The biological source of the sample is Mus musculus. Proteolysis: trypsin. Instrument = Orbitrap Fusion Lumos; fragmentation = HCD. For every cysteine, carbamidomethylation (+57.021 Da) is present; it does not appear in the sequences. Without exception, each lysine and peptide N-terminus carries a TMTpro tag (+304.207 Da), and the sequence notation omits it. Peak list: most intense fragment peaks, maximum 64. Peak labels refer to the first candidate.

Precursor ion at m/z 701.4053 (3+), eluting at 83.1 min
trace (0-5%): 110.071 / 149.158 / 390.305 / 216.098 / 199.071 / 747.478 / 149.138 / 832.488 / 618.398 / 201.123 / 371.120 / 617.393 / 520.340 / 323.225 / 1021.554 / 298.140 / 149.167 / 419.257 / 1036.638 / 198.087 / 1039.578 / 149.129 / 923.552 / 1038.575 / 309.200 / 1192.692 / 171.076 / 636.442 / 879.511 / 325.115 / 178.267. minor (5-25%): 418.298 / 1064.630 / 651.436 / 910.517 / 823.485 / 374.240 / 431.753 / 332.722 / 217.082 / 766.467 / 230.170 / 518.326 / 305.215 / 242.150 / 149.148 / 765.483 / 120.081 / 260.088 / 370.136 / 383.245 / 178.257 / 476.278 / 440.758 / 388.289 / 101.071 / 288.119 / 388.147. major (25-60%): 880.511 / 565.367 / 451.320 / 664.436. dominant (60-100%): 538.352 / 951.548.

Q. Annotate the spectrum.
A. imm. Q = 101.071, imm. F = 120.081, internal QS-H2O = 198.087, internal TD-H2O = 199.071, internal VT = 201.123, internal QS = 216.098, internal TD = 217.082, internal LQ = 242.150, internal SGD = 260.088, internal TDA = 288.119, tag ion = 305.215, internal QSGD = 388.147, a1 = 390.305, b1 = 418.298, y1 = 451.320, y2-H2O = 520.340, y2 = 538.352, b2 = 565.367, a3 = 636.442, y3 = 651.436, b3 = 664.436, b4-H2O = 747.478, b4 = 765.483, y4 = 766.467, y5 = 823.485, b5 = 880.511, y6 = 910.517, a6 = 923.552, b6 = 951.548, y7-NH3 = 1021.554, a7 = 1036.638, y7 = 1038.575, y7+i = 1039.578, b7 = 1064.630, b8 = 1192.692

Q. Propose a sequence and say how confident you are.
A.
  LFVTDALQSGDISK (0.99)